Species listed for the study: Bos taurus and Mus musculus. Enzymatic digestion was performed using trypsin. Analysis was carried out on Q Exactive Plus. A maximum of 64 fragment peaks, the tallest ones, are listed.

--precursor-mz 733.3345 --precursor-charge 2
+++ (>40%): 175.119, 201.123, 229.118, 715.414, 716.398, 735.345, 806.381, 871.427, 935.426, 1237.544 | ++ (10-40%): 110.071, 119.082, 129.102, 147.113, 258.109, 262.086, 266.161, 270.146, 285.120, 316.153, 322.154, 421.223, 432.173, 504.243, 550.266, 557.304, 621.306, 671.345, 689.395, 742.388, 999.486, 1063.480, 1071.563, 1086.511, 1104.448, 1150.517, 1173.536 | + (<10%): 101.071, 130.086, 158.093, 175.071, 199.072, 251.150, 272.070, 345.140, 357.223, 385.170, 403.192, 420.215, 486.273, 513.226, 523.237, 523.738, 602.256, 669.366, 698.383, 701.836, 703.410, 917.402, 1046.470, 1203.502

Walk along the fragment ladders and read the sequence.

With a charge of 2+, the precursor at m/z 733.3345 amounts to 1464.654 Da as a neutral molecule.

y series, reading in from the C-terminus, initial value water plus a proton (19.018):
y1 175.119: +156.101 = R
y2 322.154: +147.035 = M(+15.99)
y3 421.223: +99.069 = V
y4 550.266: +129.043 = E
y5 621.306: +71.040 = A
y6 735.345: +114.039 = N
y7 806.381: +71.036 = A
y8 935.426: +129.045 = E
y9 1063.480: +128.054 = Q
y10 1150.517: +87.037 = S
y11 1237.544: +87.027 = S
MH+ minus the last y ion: 228.12 = a gap that fits D + L/I, or E + V (order open)

Starting from a proton (1.007), the b series reads from the N-terminus:
b2 229.118: +228.111 = a gap that fits D + L/I, or E + V, or M + P (order open)
b3 316.153: +87.035 = S

So far the sequence reads [gap 228.111]SSQEANAEVM[Oxidation]R, with masses in place of the unread parts.

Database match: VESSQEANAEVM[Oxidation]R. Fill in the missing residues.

228.111 = VE (calculated 228.111)
The peptide's calculated mass is 1464.651 Da.

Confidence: confident
Annotation:
m/z 175.119: y1
m/z 322.154: y2
m/z 421.223: y3
m/z 550.266: y4
m/z 621.306: y5
m/z 735.345: y6
m/z 806.381: y7
m/z 935.426: y8
m/z 1063.480: y9
m/z 1150.517: y10
m/z 1237.544: y11
m/z 229.118: b2
m/z 316.153: b3
m/z 158.093: y1-17
m/z 357.223: y3-64
m/z 557.304: y5-64
m/z 671.345: y6-64
m/z 742.388: y7-64
m/z 871.427: y8-64
m/z 999.486: y9-64
m/z 523.237: y9-18^2
m/z 523.738: y9-17^2
m/z 1086.511: y10-64
m/z 385.170: b4-18
m/z 513.226: b5-18
m/z 201.123: a2
m/z 175.071: int(SS)
m/z 258.109: int(QE)
m/z 345.140: int(SQE)
m/z 432.173: int(ESSQ)
m/z 101.071: imm(Q)